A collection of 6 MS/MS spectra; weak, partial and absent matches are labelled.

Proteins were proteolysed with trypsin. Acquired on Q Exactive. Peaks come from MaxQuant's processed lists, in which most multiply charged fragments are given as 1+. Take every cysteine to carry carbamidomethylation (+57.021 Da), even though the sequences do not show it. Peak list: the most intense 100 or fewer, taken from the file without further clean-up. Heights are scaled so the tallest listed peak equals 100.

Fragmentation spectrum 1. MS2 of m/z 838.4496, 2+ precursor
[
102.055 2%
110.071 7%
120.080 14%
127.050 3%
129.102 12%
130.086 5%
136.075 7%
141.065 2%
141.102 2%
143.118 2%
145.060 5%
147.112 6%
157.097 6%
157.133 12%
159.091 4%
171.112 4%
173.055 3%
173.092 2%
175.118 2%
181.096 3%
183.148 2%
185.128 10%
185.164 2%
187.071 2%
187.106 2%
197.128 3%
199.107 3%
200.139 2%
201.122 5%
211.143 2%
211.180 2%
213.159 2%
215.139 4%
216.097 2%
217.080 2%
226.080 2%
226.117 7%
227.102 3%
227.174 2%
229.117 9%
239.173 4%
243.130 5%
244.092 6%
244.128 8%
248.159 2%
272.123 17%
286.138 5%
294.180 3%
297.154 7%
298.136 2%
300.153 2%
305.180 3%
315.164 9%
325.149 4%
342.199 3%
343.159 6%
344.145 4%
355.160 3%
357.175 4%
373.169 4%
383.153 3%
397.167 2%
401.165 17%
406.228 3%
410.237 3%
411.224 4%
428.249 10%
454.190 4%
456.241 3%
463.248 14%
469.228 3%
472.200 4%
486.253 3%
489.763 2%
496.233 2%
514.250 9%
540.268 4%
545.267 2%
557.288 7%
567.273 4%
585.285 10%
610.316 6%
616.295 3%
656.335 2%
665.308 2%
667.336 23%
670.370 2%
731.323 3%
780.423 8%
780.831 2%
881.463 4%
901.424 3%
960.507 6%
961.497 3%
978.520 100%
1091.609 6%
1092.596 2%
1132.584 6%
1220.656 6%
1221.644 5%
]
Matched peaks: 147.112 y1 +K, 294.180 y2 +F, 978.520 y9, 489.763 y9^2+, 1091.609 y10 +I, 357.175 b3 +EQV, 472.200 b4 +D, 585.285 b5 +I, 129.102 y1-H2O, 130.086 y1-NH3, 960.507 y9-H2O, 961.497 y9-NH3, 454.190 b4-H2O, 567.273 b5-H2O, 102.055 a1, 557.288 a5, 297.154 internal-NLS-H2O, 300.153 internal-DAL, 315.164 internal-NLS, 342.199 internal-DII, 343.159 internal-QVD, 428.249 internal-INLS, 456.241 internal-QVDI, 120.080 immonium F
Suggested sequence: EQVDIINLSADALFK, 0.70; alternatively none of these, 0.30

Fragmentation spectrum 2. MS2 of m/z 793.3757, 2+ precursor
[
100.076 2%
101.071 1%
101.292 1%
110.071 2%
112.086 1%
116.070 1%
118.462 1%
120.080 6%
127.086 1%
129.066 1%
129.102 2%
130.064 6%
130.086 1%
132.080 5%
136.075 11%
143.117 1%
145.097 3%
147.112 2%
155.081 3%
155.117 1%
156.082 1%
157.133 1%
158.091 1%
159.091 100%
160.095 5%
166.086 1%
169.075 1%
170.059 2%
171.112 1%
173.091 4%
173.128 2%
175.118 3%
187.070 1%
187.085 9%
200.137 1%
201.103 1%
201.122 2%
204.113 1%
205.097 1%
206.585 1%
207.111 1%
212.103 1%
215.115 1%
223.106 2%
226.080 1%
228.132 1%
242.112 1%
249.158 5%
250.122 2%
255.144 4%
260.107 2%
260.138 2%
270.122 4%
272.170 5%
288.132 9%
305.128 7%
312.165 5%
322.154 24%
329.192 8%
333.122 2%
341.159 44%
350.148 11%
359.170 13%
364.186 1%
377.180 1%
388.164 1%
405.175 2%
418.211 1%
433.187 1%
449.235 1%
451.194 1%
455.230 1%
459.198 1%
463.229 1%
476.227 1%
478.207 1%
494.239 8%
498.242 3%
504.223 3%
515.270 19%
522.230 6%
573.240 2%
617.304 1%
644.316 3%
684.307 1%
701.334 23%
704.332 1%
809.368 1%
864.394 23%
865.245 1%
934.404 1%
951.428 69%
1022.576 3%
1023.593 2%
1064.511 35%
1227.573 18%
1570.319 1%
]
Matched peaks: no assignments
Suggested sequence: unassigned

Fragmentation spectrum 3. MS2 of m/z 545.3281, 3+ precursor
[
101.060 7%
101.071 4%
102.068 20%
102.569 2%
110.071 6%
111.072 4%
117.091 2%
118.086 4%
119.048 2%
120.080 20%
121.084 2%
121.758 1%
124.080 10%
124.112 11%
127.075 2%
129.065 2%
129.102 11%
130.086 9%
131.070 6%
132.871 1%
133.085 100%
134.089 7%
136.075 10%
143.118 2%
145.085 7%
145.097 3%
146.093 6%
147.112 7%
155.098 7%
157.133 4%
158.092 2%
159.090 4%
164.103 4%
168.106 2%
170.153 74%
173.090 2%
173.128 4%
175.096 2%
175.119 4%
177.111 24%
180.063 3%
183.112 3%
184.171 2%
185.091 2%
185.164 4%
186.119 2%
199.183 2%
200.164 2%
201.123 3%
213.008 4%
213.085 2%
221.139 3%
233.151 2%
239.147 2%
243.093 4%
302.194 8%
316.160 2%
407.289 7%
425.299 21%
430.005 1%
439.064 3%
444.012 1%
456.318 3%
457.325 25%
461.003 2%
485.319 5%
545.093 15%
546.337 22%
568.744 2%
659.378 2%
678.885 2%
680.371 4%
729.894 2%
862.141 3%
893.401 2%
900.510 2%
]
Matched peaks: no assignments
Suggested sequence: unidentified

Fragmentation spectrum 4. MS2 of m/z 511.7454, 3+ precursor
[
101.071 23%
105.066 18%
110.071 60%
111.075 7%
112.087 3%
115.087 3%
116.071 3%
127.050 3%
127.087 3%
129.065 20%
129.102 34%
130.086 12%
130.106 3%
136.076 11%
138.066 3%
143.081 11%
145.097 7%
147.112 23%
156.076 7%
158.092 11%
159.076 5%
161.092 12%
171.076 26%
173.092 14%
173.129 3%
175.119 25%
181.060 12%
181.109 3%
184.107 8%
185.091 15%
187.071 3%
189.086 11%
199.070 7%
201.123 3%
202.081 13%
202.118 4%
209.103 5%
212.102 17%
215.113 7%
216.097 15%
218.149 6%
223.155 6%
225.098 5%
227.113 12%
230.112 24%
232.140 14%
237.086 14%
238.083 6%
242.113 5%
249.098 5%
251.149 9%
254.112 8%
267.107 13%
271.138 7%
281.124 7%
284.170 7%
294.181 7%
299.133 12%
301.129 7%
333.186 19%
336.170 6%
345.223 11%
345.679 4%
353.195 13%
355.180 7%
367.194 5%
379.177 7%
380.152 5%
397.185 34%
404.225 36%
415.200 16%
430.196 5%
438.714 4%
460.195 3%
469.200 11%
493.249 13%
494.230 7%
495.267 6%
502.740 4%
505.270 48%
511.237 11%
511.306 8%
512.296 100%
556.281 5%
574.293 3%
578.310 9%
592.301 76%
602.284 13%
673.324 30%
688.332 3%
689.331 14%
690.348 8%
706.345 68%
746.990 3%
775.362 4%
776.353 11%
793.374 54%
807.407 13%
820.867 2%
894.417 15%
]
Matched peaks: no assignments
Suggested sequence: no peptide assigned

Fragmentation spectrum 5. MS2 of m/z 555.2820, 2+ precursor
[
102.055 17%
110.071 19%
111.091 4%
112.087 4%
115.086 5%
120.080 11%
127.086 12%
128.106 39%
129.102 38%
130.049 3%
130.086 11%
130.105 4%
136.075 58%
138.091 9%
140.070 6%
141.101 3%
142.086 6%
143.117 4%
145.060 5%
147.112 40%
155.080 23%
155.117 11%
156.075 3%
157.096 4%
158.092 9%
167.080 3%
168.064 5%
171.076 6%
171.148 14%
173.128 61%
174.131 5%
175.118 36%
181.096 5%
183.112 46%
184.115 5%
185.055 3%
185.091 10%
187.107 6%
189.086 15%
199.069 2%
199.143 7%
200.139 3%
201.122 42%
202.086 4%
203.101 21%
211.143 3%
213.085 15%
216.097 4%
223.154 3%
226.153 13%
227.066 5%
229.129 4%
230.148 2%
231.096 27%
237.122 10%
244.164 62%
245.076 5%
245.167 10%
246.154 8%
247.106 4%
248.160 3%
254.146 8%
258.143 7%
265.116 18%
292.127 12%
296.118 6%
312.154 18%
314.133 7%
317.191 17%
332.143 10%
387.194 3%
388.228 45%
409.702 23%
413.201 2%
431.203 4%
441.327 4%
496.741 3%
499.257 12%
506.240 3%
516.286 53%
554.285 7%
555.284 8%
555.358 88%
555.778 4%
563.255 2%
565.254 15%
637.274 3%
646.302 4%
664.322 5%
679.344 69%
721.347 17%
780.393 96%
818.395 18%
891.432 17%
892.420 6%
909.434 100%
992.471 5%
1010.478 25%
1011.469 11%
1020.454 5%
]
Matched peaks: 175.118 y1 +R, 246.154 y2 +A, 317.191 y3 +A, 388.228 y4 +A, 516.286 y5 +Q, 679.344 y6 +Y, 780.393 y7 +T, 909.434 y8 +E, 1010.478 y9 +T, 201.122 b2 +VT, 158.092 y1-NH3, 229.129 y2-NH3, 499.257 y5-NH3, 891.432 y8-H2O, 992.471 y9-H2O, 496.741 y9-H2O^2+, 183.112 b2-H2O, 312.154 b3-H2O, 413.201 b4-H2O, 173.128 a2, 203.101 internal-TE-CO, 213.085 internal-TE-H2O, 231.096 internal-TE, 237.122 internal-TY-CO, 247.106 internal-TY-H2O, 265.116 internal-TY, 292.127 internal-YQ, 314.133 internal-TET-H2O, 332.143 internal-TET, 102.055 immonium E, 112.087 immonium R-NH3, 136.075 immonium Y, 174.131 a2 13C, 184.115 b2-H2O 13C
Suggested sequence: VTETYQAAAR, 0.99
Modified residues: none | Chemical formula: C47H76N14O17

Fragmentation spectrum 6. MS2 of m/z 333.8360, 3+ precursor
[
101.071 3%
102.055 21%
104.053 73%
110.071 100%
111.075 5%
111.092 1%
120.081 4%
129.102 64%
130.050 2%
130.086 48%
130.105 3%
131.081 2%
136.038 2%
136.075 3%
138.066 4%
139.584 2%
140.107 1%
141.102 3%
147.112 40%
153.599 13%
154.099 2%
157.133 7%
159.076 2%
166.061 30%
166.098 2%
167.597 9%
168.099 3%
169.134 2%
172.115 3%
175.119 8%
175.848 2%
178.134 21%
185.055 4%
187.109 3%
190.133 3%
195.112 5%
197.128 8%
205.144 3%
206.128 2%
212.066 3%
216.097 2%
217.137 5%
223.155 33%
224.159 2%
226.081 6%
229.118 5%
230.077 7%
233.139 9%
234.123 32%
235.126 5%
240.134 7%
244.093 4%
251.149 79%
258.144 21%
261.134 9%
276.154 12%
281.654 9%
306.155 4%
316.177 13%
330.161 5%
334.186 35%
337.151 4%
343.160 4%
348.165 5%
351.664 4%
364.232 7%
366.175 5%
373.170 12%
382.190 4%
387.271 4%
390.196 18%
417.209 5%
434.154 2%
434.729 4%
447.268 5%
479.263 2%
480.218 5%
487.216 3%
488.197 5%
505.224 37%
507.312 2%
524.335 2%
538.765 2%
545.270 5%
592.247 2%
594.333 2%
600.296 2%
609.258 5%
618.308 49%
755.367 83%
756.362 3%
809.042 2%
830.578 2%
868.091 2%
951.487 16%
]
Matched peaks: 147.112 y1 +K, 276.154 y2 +E, 390.196 y3 +N, 505.224 y4 +D, 618.308 y5 +L, 755.367 y6 +H, 434.729 y7^2+ +L, 382.190 b3 +MLH, 129.102 y1-H2O, 130.086 y1-NH3, 258.144 y2-H2O, 373.170 y3-NH3, 487.216 y4-H2O, 488.197 y4-NH3, 600.296 y5-H2O, 217.137 a2, 216.097 internal-NE-CO, 223.155 internal-LH-CO, 226.081 internal-NE-H2O, 229.118 internal-LD, 230.077 internal-DN, 244.093 internal-NE, 251.149 internal-LH, 343.160 internal-LDN, 364.232 internal-LHL, 366.175 internal-HLD, 479.263 internal-LHLD, 480.218 internal-HLDN, 102.055 immonium E, 104.053 immonium M, 110.071 immonium H, 111.075 immonium H 13C, 130.105 y1-H2O 13C, 224.159 internal-LH-CO 13C
Suggested sequence: MLHLDNEK, 0.99
Modified residues: none | Chemical formula: C42H70N12O14S